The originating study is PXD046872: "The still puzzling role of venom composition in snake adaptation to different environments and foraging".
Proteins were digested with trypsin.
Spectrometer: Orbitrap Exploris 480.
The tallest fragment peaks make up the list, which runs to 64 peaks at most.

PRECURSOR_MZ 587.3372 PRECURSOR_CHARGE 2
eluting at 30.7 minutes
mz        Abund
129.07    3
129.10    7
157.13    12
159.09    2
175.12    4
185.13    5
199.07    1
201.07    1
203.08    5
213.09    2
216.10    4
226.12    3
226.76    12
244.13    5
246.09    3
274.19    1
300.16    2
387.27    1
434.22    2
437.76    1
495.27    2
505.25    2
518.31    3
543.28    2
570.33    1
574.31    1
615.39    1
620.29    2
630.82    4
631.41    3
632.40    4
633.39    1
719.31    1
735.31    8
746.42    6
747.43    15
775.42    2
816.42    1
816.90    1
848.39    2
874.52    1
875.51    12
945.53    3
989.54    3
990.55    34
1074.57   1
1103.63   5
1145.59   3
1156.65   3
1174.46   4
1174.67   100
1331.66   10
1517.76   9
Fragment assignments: [(175.12, "y1"), (274.19, "y2"), (387.27, "y3"), (518.31, "y4"), (746.42, "y6"), (874.52, "y7"), (437.76, "y7^2"), (989.54, "y8"), (495.27, "y8^2"), (185.13, "b2"), (300.16, "b3"), (543.28, "b5"), (157.13, "a2")]
Best candidate: ALDKDLMLVR
Estimated probability: 0.90
PTMs: none; Formula: C51H92N14O15S; Monoisotopic mass: 1172.6587 Da; Error: +1.0 ppm; Backbone bonds with an ion: 8 of 9; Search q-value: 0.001; Precursor neutral mass: 1172.660 Da; Termini: one end was not made by the enzyme